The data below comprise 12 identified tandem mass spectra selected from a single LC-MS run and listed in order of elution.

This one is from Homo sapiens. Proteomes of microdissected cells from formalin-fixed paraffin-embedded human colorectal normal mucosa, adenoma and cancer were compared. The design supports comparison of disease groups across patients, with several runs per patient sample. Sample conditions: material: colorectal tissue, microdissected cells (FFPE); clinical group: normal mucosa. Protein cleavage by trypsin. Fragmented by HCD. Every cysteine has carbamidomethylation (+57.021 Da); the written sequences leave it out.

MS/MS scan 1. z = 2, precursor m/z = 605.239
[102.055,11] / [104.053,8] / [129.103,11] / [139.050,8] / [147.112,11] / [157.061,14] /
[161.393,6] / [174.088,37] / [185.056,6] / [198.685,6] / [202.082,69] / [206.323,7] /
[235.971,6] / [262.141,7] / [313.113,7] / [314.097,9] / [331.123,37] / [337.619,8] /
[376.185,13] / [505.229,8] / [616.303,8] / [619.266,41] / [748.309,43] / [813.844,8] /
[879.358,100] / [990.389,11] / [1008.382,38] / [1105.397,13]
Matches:
1) NSEMENENDK: high
Monoisotopic mass: 1208.4615 Da
Cleavages seen: 8 of 9
Protein match: DCC-interacting protein 13-beta (APPL2, Q8NEU8)
Residues: 419-428
Measured neutral mass: 1208.463 Da
Labelled peaks: {"imm(E)": 102.055, "imm(M)": 104.053, "y1-H2O+": 129.103, "y1+": 147.112, "a2+": 174.088, "b2-NH3+": 185.056, "b2+": 202.082, "y2+": 262.141, "b3-H2O+": 313.113, "b3-NH3+": 314.097, "b3+": 331.123, "y3+": 376.185, "y4+": 505.229, "y5+": 619.266, "y6+": 748.309, "y7+": 879.358, "y8-H2O+": 990.389, "y8+": 1008.382}

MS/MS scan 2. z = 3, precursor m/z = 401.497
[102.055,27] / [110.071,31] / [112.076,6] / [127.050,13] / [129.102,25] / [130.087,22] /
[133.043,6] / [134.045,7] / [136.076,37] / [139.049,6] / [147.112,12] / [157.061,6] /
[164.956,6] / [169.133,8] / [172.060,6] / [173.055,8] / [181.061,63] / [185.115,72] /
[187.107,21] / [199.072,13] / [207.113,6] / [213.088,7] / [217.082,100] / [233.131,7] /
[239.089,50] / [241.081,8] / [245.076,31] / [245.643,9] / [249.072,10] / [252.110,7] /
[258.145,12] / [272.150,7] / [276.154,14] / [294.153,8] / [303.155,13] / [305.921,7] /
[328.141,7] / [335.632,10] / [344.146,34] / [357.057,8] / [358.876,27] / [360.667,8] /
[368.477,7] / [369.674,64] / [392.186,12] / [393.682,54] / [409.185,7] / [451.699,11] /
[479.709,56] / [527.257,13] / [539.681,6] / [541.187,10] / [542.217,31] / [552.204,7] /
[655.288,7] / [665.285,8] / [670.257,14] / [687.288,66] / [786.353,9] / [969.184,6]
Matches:
1) DEGDVCNHEK: high
Monoisotopic mass: 1201.4670 Da
Cleavages seen: 7 of 9
Protein match: Calcium uptake protein 1, mitochondrial (MICU1, Q9BPX6)
Residues: 78-87
Measured neutral mass: 1201.469 Da
Labelled peaks: {"imm(E)": 102.055, "imm(H)": 110.071, "y1-H2O+": 129.102, "y1-NH3+": 130.087, "imm(C(cam))": 133.043, "y1+": 147.112, "GD internal": 173.055, "y3++": 207.113, "a2+": 217.082, "b2+": 245.076, "NH internal": 252.110, "y2-H2O+": 258.145, "y2+": 276.154, "y5-NH3++": 335.632, "y5++": 344.146, "y6++": 393.682, "y8++": 479.709, "y4+": 527.257, "y5-NH3+": 670.257, "y5+": 687.288, "y6+": 786.353}

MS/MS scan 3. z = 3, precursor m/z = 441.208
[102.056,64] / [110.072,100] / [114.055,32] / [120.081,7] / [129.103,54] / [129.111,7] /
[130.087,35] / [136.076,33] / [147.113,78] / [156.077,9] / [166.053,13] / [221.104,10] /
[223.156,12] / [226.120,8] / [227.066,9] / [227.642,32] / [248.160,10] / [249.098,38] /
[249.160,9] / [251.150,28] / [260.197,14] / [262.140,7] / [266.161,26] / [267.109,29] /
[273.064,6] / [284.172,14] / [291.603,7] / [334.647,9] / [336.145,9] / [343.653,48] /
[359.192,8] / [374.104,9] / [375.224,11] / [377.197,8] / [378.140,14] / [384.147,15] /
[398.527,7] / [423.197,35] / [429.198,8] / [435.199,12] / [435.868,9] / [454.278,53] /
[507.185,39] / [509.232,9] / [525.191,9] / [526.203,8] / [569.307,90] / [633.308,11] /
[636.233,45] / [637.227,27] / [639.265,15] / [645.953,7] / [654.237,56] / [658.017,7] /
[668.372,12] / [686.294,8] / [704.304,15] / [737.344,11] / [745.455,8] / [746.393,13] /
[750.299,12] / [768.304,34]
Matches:
1) EHQ(deam)EEVDGLHK: high
Monoisotopic mass: 1320.5946 Da
Cleavages seen: 7 of 10
Protein match: Keratin, type I cytoskeletal 20 (KRT20, P35900)
Residues: 207-217
Measured neutral mass: 1320.602 Da
Labelled peaks: {"a1+": 102.056, "imm(H)": 110.072, "y1-H2O+": 129.103, "y1-NH3+": 130.087, "y1+": 147.113, "LH-CO internal": 223.156, "y4++": 227.642, "b2-H2O+": 249.098, "LH internal": 251.150, "y2-H2O+": 266.161, "b2+": 267.109, "y2+": 284.172, "b3-H2O+": 378.140, "DGLH internal": 423.197, "prec-H2O+++": 435.199, "y4+": 454.278, "b4-H2O+": 507.185, "b4+": 525.191, "y5+": 569.307, "b5+": 654.237, "y6+": 668.372}

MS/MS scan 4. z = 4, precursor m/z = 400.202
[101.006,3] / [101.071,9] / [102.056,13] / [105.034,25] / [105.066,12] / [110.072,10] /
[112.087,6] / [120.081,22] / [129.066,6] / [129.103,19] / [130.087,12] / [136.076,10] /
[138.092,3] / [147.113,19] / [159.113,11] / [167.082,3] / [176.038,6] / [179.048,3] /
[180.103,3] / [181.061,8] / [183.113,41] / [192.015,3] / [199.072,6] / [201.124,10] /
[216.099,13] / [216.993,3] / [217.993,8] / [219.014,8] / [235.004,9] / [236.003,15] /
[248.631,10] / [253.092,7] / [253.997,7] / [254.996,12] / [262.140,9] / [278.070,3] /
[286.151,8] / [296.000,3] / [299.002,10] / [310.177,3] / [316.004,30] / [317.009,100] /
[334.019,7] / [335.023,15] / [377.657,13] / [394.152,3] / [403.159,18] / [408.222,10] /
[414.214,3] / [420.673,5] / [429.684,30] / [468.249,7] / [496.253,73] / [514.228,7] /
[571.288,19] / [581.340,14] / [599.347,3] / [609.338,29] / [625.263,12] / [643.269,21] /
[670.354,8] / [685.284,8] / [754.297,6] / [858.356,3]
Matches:
1) EVERLLSQEDHDK: high
Monoisotopic mass: 1596.7744 Da
Cleavages seen: 6 of 12
Protein match: Ankyrin repeat domain-containing protein 27 (ANKRD27, Q96NW4)
Residues: 412-424
Measured neutral mass: 1596.779 Da
Labelled peaks: {"imm(Q)": 101.071, "a1+": 102.056, "imm(H)": 110.072, "imm(R-NH3)": 112.087, "y1-H2O+": 129.103, "y1-NH3+": 130.087, "y1+": 147.113, "a2+": 201.124, "b4-H2O++": 248.631, "y2+": 262.140, "y6-NH3++": 377.657, "y10+++": 414.214, "y7-H2O++": 420.673, "y7++": 429.684, "b4-H2O+": 496.253, "y4+": 514.228, "b5-H2O+": 609.338, "y5-H2O+": 625.263, "y5+": 643.269, "y6-NH3+": 754.297, "y7+": 858.356}

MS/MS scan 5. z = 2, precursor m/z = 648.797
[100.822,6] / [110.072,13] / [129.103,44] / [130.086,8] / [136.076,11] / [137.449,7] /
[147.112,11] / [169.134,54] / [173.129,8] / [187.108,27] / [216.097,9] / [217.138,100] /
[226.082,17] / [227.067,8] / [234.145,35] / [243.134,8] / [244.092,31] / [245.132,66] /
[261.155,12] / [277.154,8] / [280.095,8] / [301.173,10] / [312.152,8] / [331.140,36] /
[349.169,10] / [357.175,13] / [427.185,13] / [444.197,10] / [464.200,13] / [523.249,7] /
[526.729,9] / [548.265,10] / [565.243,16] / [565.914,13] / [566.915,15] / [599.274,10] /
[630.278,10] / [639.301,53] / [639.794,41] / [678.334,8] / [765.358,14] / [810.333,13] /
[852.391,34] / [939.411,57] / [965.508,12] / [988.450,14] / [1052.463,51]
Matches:
1) QDLSSSLTDDSK isolated at M+1: fairly high
Monoisotopic mass: 1294.5889 Da
Cleavages seen: 10 of 11
Protein match: Dual E2 ubiquitin-conjugating enzyme/E3 ubiquitin-protein ligase BIRC6 (BIRC6, Q9NR09)
Residues: 3586-3597
Measured neutral mass: 1295.579 Da (M+1 peak)
Labelled peaks: {"y1-H2O+": 129.103, "y1-NH3+": 130.086, "y1+": 147.112, "a2+": 216.097, "b2-H2O+": 226.082, "b2-NH3+": 227.067, "y2+": 234.145, "b2+": 244.092, "y3+": 349.169, "b3+": 357.175, "b4-NH3+": 427.185, "y4+": 464.200, "y5+": 565.243, "prec-H2O++": 639.301, "prec-NH3++": 639.794, "y6+": 678.334, "y7+": 765.358, "y8+": 852.391, "y9+": 939.411}

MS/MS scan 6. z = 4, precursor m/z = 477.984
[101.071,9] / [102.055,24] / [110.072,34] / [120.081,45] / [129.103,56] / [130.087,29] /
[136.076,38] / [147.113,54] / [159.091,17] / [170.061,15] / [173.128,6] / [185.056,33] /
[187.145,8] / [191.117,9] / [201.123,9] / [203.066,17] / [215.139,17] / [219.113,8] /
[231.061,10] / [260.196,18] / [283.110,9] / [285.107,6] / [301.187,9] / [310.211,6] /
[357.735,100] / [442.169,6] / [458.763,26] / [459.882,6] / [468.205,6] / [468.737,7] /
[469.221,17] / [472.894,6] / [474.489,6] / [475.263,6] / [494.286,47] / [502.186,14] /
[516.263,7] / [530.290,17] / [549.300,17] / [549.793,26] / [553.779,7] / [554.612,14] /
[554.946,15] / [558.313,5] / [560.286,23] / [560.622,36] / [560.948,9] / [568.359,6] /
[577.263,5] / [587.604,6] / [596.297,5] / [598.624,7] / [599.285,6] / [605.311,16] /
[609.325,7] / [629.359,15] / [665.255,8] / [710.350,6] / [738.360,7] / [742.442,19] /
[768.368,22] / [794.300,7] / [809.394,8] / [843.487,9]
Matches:
1) DDDRYEQASDVRAQLK: high
Monoisotopic mass: 1907.8973 Da
Cleavages seen: 10 of 15
Protein match: Transcription initiation factor TFIID subunit 4 (TAF4, O00268)
Residues: 930-945
Measured neutral mass: 1907.907 Da
Labelled peaks: {"imm(Q)": 101.071, "imm(E)": 102.055, "y1-H2O+": 129.103, "y1-NH3+": 130.087, "imm(Y)": 136.076, "y1+": 147.113, "a2+": 203.066, "b2+": 231.061, "y2+": 260.196, "y6++": 357.735, "y8++": 458.763, "y9++": 494.286, "b4+": 502.186, "y10-H2O++": 549.300, "y10-NH3++": 549.793, "y10++": 558.313, "y14+++": 560.286, "y14+++ isotope": 560.622, "y15+++": 598.624, "b5+": 665.255, "b6+": 794.300}

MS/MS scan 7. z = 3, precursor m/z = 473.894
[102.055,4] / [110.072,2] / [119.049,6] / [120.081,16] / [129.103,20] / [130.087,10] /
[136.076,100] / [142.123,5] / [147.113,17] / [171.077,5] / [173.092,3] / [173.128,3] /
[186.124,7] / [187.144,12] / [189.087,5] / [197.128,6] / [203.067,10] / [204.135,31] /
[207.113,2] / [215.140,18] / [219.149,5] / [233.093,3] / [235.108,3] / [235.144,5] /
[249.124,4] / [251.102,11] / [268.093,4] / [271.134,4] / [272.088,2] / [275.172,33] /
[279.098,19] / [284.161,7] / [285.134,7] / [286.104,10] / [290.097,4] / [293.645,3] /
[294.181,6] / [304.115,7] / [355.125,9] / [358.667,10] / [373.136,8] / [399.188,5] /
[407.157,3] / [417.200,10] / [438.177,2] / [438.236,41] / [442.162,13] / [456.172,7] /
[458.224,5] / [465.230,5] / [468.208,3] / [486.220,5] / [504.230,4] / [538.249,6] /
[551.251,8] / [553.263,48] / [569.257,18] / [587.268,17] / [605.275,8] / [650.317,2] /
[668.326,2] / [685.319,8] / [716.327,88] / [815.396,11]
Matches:
1) LTSDSTVYDYAGK: high
Monoisotopic mass: 1418.6565 Da
Cleavages seen: 10 of 12
Protein match: Cytochrome c oxidase subunit 7A2-like, mitochondrial (COX7A2L, O14548)
Residues: 45-57
Measured neutral mass: 1418.660 Da
Labelled peaks: {"y1-H2O+": 129.103, "y1-NH3+": 130.087, "imm(Y)": 136.076, "y1+": 147.113, "TS-H2O internal": 171.077, "y2-H2O+": 186.124, "a2+": 187.144, "TS internal": 189.087, "b2-H2O+": 197.128, "SD internal": 203.067, "y2+": 204.135, "YA-CO internal": 207.113, "b2+": 215.140, "YA internal": 235.108, "YD-CO internal": 251.102, "SDS-H2O internal": 272.088, "y3+": 275.172, "YD internal": 279.098, "b3-H2O+": 284.161, "TSD-H2O internal": 286.104, "SDS internal": 290.097, "TSD internal": 304.115, "y6++": 358.667, "b4-H2O+": 399.188, "DYAG internal": 407.157, "b4+": 417.200, "y4+": 438.236, "YDY internal": 442.162, "b5-H2O+": 486.220, "b5+": 504.230, "y5+": 553.263, "b6-H2O+": 587.268, "b6+": 605.275, "y6+": 716.327, "y7+": 815.396}

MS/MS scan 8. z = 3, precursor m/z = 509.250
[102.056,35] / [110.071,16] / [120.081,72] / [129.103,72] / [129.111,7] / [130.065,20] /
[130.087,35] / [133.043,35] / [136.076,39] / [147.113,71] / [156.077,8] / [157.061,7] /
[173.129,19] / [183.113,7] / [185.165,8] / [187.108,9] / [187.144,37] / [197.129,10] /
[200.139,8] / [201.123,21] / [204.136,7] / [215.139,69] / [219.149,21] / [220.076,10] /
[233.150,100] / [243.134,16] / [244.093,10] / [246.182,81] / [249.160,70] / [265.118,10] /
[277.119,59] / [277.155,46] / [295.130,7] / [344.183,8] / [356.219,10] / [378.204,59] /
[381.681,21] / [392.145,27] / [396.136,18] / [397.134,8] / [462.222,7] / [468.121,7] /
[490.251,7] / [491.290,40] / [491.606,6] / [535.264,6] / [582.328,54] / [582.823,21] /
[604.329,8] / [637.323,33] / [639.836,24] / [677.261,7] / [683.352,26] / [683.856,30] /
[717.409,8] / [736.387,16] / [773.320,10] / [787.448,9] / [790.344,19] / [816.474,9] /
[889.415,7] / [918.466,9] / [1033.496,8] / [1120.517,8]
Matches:
1) CSDTRGIVFEDVK: high
Monoisotopic mass: 1524.7242 Da
Cleavages seen: 9 of 12
Protein match: Medium-chain specific acyl-CoA dehydrogenase, mitochondrial (ACADM, P11310)
Residues: 244-256
Measured neutral mass: 1524.728 Da
Labelled peaks: {"imm(E)": 102.056, "imm(F)": 120.081, "y1-H2O+": 129.103, "y1-NH3+": 130.087, "a1+": 133.043, "y1+": 147.113, "a2+": 220.076, "y2+": 246.182, "y3-NH3+": 344.183, "FED internal": 392.145, "y4+": 490.251, "y10++": 582.328, "y5+": 637.323, "y11++": 639.836, "b6+": 677.261, "y12++": 683.352, "y12++ isotope": 683.856, "y6+": 736.387, "b7-NH3+": 773.320, "b7+": 790.344, "b8+": 889.415}

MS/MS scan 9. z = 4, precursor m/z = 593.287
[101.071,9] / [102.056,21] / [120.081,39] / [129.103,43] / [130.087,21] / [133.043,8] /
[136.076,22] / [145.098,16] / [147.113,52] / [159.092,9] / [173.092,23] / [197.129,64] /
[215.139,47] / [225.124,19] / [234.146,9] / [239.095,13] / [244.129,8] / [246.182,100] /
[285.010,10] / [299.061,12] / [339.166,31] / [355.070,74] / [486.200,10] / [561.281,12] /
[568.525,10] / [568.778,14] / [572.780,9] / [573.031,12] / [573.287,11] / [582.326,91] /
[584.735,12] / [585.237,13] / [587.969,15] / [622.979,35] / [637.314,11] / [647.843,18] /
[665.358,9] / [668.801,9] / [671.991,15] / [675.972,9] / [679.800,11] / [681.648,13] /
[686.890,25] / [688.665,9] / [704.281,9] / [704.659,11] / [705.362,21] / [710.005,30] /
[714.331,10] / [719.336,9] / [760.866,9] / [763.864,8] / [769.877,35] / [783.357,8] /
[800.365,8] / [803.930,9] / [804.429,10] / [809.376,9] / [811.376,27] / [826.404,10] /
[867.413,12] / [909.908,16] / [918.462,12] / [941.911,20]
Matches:
1) ELNM(ox)GQRCSDTRGIVFEDVK: fairly high
Monoisotopic mass: 2369.1104 Da
Cleavages seen: 8 of 19
Protein match: Medium-chain specific acyl-CoA dehydrogenase, mitochondrial (ACADM, P11310)
Residues: 237-256
Measured neutral mass: 2369.119 Da
Labelled peaks: {"imm(Q)": 101.071, "a1+": 102.056, "imm(F)": 120.081, "y1-H2O+": 129.103, "y1-NH3+": 130.087, "imm(C(cam))": 133.043, "y1+": 147.113, "a2+": 215.139, "b2-H2O+": 225.124, "y2+": 246.182, "b3-H2O+": 339.166, "b4-H2O+": 486.200, "y14+++": 561.281, "y10++": 582.326, "y16+++": 622.979, "y5+": 637.314, "y17+++": 671.991, "y18+++": 710.005, "b15++": 867.413}

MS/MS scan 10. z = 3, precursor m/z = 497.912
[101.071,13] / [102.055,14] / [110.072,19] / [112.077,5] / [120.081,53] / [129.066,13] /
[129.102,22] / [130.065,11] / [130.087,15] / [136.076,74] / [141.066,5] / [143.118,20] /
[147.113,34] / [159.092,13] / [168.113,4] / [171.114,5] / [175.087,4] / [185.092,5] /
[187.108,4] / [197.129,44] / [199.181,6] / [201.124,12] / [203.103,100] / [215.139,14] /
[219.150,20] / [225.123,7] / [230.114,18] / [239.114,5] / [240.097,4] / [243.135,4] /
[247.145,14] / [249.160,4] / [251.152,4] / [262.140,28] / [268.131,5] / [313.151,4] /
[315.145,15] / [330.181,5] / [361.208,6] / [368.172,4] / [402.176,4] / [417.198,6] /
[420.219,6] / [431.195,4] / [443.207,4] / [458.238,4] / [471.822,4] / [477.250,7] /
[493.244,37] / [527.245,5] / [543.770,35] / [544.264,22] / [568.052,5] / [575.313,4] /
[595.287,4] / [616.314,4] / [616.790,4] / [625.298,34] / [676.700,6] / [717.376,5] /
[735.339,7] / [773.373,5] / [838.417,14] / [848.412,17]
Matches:
1) ELYTHLCDVVDK: high
Monoisotopic mass: 1490.7075 Da
Cleavages seen: 9 of 11
Protein match: Zinc finger ZZ-type and EF-hand domain-containing protein 1 (ZZEF1, O43149)
Residues: 830-841
Measured neutral mass: 1490.714 Da
Labelled peaks: {"a1+": 102.055, "imm(H)": 110.072, "y1-H2O+": 129.102, "y1-NH3+": 130.087, "imm(Y)": 136.076, "y1+": 147.113, "a2+": 215.139, "b2-H2O+": 225.123, "b2+": 243.135, "y2+": 262.140, "y3+": 361.208, "y6++": 368.172, "YTH internal": 402.176, "y8++": 493.244, "y9++": 543.770, "y5+": 575.313, "y10-NH3++": 616.790, "y10++": 625.298, "y6+": 735.339, "y7+": 848.412}

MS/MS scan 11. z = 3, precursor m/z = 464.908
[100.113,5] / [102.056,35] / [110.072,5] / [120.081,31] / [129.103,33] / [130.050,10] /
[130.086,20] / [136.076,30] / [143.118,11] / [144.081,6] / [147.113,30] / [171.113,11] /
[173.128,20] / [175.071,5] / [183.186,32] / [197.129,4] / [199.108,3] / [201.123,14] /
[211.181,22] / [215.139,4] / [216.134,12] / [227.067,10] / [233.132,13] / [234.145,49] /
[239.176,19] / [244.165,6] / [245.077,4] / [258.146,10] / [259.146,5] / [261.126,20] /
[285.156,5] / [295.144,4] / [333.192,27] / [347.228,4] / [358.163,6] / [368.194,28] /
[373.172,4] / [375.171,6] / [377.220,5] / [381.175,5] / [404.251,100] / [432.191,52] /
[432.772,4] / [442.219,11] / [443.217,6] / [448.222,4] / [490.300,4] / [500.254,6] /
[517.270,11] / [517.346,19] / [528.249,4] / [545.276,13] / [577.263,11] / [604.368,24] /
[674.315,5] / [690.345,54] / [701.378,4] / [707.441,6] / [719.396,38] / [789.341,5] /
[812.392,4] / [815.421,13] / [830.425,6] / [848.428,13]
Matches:
1) M(ox)LNGLEDSIGLSK: high
Monoisotopic mass: 1391.6966 Da
Cleavages seen: 10 of 12
Protein match: Leucine-rich PPR motif-containing protein, mitochondrial (LRPPRC, P42704)
Residues: 1164-1176
Measured neutral mass: 1391.702 Da
Labelled peaks: {"imm(E)": 102.056, "y1-H2O+": 129.103, "y1-NH3+": 130.086, "GL-CO internal": 143.118, "y1+": 147.113, "GL internal": 171.113, "SI-CO internal": 173.128, "b2-CH4SO+": 197.129, "SI internal": 201.123, "y2-H2O+": 216.134, "ED-H2O internal": 227.067, "a2+": 233.132, "y2+": 234.145, "ED internal": 245.077, "SIG internal": 258.146, "b2+": 261.126, "LNG internal": 285.156, "y3+": 347.228, "LED internal": 358.163, "b4-CH4SO+": 368.194, "DSIG internal": 373.172, "b3+": 375.171, "y4+": 404.251, "b4+": 432.191, "b5-NH3+": 528.249, "b5+": 545.276, "y6+": 604.368, "b6+": 674.315, "y7-H2O+": 701.378, "y7+": 719.396, "b7+": 789.341, "y8-H2O+": 830.425, "y8+": 848.428}

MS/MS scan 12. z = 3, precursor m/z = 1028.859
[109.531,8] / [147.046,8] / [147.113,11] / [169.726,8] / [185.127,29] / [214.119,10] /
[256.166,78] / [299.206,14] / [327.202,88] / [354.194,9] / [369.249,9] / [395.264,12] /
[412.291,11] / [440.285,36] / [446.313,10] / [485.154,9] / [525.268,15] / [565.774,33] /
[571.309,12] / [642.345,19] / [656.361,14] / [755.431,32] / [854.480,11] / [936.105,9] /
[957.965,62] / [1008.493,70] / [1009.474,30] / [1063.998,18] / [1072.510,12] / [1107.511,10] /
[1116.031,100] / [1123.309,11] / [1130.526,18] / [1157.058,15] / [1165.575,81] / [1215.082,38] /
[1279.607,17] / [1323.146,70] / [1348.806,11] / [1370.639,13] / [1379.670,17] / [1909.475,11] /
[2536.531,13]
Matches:
1) LAAAISEVVSQTPASTTQAGAPPRDTSQSDK: fairly high
Monoisotopic mass: 3083.5371 Da
Cleavages seen: 13 of 30
Protein match: Calpastatin (CAST, P20810)
Residues: 535-565
Measured neutral mass: 3083.555 Da
Labelled peaks: {"y1+": 147.113, "b2+": 185.127, "AAA internal": 214.119, "b3+": 256.166, "a4+": 299.206, "b4+": 327.202, "a5+": 412.291, "b5+": 440.285, "y10++": 565.774, "b7+": 656.361, "b8+": 755.431, "y19++": 957.965, "y20++": 1008.493, "y21-NH3++": 1063.998, "y21++": 1072.510, "y22-NH3++": 1107.511, "y22++": 1116.031, "y10+": 1130.526, "y23-NH3++": 1157.058, "y23++": 1165.575, "y24++": 1215.082, "y25++": 1279.607, "y26++": 1323.146, "y27++": 1379.670}